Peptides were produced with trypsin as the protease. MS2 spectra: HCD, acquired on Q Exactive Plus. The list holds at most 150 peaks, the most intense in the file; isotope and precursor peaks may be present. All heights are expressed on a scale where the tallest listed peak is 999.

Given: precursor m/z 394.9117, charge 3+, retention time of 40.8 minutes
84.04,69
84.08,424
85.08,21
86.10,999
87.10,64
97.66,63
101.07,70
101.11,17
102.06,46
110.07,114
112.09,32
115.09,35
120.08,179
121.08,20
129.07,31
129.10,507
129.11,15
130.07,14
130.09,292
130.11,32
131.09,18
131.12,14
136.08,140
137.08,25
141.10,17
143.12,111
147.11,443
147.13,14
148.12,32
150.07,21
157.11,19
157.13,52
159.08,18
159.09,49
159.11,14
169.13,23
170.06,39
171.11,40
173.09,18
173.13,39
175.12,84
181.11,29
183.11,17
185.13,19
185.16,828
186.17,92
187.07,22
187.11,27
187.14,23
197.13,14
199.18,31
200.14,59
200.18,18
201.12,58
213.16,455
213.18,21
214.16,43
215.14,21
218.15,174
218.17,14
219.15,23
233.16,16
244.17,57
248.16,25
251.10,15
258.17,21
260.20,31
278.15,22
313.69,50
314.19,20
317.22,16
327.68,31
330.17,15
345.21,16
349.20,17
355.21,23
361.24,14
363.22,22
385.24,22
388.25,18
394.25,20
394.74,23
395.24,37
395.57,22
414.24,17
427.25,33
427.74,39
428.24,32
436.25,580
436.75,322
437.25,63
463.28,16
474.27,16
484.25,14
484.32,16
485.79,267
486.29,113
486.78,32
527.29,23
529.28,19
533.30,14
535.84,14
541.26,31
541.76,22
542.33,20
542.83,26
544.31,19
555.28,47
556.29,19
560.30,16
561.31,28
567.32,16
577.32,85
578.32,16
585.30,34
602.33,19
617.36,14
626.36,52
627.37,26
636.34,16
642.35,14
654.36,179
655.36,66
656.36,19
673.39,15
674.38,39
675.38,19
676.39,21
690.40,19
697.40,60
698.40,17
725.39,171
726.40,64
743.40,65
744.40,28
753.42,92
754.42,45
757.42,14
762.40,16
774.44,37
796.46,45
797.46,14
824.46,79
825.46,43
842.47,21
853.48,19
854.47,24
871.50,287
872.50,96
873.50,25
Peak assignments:
  84.04 E-H2O immonium
  84.08 K-NH3 immonium
  85.08 K-NH3 immonium M+1
  86.10 L/I immonium
  87.10 L/I immonium M+1
  101.11 K immonium
  102.06 E immonium
  112.09 R-NH3 immonium
  129.10 y1-H2O
  130.09 y1-NH3
  131.09 y1-NH3 M+1
  143.12 AV-CO internal
  147.11 y1
  148.12 y1 M+1
  159.11 y3^2+
  169.13 VP-CO internal
  171.11 AV internal
  185.16 a2
  186.17 a2 M+1
  197.13 VP internal
  200.14 y2-H2O
  201.12 y2-NH3
  213.16 b2
  214.16 b2 M+1
  218.15 y2
  219.15 y2 M+1
  317.22 y3
  355.21 PTR internal
  388.25 y4
  427.25 y8-H2O^2+
  427.74 y8-NH3^2+
  428.24 y8-NH3^2+ M+1
  436.25 y8^2+
  436.75 y8^2+ M+1
  437.25 y8^2+ M+2
  484.25 PTRE internal
  485.79 y9^2+
  486.29 y9^2+ M+1
  542.33 y10^2+
  542.83 y10^2+ M+1
  555.28 PTREA internal
  654.36 PTREAV internal
  655.36 PTREAV internal M+1
  656.36 PTREAV internal M+2
  757.42 y7-NH3
  774.44 y7
  853.48 y8-H2O
  854.47 y8-NH3
  871.50 y8
  872.50 y8 M+1
  873.50 y8 M+2
Putative peptide: VLVPTREAVAK, confident
Mods: none | Chemical formula: C53H95N15O15 | Monoisotopic mass: 1181.7132 Da | Precursor mass error: +0.1 ppm | Matched intensity: 69% | Backbone bonds with an ion: 8 of 10 | Measured neutral mass: 1181.713 Da